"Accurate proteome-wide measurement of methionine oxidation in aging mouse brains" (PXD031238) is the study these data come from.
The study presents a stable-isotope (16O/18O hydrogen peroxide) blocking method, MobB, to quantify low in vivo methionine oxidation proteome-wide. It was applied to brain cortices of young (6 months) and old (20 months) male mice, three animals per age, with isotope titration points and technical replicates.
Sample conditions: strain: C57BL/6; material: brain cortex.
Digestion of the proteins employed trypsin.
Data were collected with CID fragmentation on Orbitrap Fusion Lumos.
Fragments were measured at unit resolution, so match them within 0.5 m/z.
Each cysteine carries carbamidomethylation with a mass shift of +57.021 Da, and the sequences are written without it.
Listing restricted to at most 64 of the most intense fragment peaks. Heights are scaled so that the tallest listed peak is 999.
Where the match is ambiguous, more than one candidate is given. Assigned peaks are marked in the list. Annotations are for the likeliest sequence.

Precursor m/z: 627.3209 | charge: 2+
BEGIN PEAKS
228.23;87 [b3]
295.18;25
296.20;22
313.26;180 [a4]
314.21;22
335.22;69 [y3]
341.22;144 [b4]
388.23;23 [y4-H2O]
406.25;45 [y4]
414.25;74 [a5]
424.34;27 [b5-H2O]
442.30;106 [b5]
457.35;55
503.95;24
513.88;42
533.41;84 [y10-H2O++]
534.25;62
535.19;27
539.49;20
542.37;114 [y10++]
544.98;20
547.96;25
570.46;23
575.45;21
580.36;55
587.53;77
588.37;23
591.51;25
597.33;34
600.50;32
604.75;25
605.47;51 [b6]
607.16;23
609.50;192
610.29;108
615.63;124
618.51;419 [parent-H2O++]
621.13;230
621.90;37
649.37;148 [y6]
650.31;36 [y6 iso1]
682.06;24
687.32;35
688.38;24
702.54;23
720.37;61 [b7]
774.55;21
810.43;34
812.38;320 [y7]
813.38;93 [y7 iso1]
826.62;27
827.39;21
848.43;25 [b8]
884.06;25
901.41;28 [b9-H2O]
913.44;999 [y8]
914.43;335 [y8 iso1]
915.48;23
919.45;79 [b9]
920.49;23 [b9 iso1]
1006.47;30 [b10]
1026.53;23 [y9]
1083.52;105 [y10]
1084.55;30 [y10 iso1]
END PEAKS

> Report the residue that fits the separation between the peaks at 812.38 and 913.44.
Observed difference: 101.06. Matching residue: threonine (T). Residue mass: 101.05.

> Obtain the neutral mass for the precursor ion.
First m/z − 1.00728, then × 2: 1252.627 Da.

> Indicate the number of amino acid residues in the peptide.
Residues: 12.

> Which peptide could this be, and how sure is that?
{"GLGITYDQASTK": "99%"}

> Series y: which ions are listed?
y3, y4, y6, y7, y8, y9 and y10.

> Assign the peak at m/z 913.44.
It is y8 at m/z 913.44: the last 8 residues (TYDQASTK), charge 1+.

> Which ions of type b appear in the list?
b3, b4, b5, b6, b7, b8, b9 and b10.

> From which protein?
Microtubule-associated protein 2 (Map2, P20357), residues 993 to 1004.